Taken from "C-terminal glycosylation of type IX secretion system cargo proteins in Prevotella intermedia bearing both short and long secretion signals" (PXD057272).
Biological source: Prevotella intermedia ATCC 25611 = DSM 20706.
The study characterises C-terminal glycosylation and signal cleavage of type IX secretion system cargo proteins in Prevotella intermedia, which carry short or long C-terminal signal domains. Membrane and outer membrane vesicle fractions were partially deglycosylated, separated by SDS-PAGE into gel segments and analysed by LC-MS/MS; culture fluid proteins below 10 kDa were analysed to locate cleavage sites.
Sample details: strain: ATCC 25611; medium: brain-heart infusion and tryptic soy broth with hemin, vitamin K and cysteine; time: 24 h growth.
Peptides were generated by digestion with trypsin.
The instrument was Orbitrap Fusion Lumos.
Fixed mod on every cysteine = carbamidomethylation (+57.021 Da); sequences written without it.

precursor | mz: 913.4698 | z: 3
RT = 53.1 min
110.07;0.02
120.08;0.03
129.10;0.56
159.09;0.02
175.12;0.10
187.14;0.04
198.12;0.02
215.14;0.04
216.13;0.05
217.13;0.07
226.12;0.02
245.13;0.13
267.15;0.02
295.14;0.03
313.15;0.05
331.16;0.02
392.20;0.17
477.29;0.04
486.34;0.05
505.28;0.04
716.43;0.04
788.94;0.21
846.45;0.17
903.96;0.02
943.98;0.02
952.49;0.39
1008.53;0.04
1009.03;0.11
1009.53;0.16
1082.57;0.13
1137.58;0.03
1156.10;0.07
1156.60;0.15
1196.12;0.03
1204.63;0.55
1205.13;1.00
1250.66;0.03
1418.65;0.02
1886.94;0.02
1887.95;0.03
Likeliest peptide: DSKPFFIPDDLGRIEYETELVVR
ID confidence: near certain
Also possible: none found
Mods: none
Calculated mass: 2737.3963 Da
Error: -3.2 ppm
Matched intensity: 83%
Bond coverage: 14 of 22
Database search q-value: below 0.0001
Observed mass: 2737.388 Da
Stretches of unproven order: D1-K3, L11-R13, Y16-E17, T18-E19, L20-V22
Ions assigned: 120.08 (Imm-F); 175.12 (y1); 198.12 (internal-SK-H2O); 216.13 (internal-SK); 217.13 (internal-PF-CO); 245.13 (internal-PF); 313.15 (b3-H2O); 331.16 (b3); 392.20 (internal-PFF); 486.34 (y4); 505.28 (internal-PFFI); 716.43 (y6); 788.94 (y13 2+); 846.45 (y14 2+); 903.96 (y15 2+); 943.98 (y16-NH3 2+); 952.49 (y16 2+); 1008.53 (y8); 1009.03 (y17 2+); 1009.53 (y17 2+ 13C); 1082.57 (y18 2+); 1137.58 (y9); 1156.10 (y19 2+); 1156.60 (y19 2+ 13C); 1196.12 (y20-NH3 2+); 1204.63 (y20 2+); 1205.13 (y20 2+ 13C); 1250.66 (y10); 1886.94 (y16-NH3); 1887.95 (y16-NH3 13C)